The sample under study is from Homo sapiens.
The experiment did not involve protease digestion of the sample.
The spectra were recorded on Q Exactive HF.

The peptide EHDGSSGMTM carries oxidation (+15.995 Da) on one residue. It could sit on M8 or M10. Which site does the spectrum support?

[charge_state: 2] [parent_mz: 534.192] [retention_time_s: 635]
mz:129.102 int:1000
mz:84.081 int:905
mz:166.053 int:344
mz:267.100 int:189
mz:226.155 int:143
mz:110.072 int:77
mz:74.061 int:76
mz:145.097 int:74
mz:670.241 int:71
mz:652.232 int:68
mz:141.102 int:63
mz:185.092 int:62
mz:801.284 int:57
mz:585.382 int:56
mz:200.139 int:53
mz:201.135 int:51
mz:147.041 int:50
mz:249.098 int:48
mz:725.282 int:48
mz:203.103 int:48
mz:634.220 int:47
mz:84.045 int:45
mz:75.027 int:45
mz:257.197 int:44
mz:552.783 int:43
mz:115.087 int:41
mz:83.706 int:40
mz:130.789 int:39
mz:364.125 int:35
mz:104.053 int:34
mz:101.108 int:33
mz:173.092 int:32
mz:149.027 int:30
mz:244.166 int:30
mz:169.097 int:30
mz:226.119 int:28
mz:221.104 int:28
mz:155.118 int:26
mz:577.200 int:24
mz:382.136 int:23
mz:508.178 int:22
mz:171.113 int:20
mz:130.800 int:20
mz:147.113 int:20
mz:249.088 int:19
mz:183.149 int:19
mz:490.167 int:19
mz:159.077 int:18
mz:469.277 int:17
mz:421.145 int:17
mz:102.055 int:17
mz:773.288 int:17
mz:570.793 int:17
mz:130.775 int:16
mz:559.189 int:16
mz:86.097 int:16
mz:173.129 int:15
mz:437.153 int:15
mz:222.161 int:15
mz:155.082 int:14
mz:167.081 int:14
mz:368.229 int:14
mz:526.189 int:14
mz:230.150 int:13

When tested against y1 at 166.053 and y2 at 267.100, the placement at M10 holds and the placement at M8 does not. It sits on M10: EHDGSSGMTM[+15.9949].

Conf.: very high
What each peak is:
ion	m/z
immonium T	74.061
immonium E-H2O	84.045
a1	102.055
immonium M	104.053
immonium H	110.072
y1	166.053
y2-CH4SO	203.103
y2-H2O	249.088
b2-H2O	249.098
y2	267.100
b3-H2O	364.125
b3	382.136
b4-H2O	421.145
y4-H2O	437.153
b5-H2O	508.178
b5	526.189
b7-H2O	652.232
b7	670.241
a8	773.288
b8	801.284